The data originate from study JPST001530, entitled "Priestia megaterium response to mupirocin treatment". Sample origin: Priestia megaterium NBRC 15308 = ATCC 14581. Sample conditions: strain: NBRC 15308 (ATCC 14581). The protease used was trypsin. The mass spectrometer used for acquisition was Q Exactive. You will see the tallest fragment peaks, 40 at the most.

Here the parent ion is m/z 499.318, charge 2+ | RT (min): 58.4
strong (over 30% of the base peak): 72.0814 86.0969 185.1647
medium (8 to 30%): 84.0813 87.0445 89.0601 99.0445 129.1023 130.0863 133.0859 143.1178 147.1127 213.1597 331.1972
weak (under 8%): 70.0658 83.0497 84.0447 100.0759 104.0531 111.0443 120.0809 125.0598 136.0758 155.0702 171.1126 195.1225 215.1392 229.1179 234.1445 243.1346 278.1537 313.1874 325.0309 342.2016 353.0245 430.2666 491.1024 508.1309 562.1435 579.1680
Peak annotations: y1 +K = 147.1127, y2 +S = 234.1445, y3 +P = 331.1972, y4 +V = 430.2666, b2 +IV = 213.1597, b3 +E = 342.2016, y1-H2O = 129.1023, y1-NH3 = 130.0863, y3-H2O = 313.1874, a2 = 185.1647, internal EL-CO = 215.1392, internal VE = 229.1179, internal EL = 243.1346, imm. P = 70.0658, imm. V = 72.0814, imm. E-H2O = 84.0447, imm. K-NH3 = 84.0813, imm. L/I = 86.0969
Peptide matches: {"IVELLVPSK": 0.99}
Calculated mass: 996.6219 Da
Cleavages seen: 6 of 8
Organism: Priestia megaterium
Measured neutral mass: 996.621 Da
Order taken from the database: I1-V2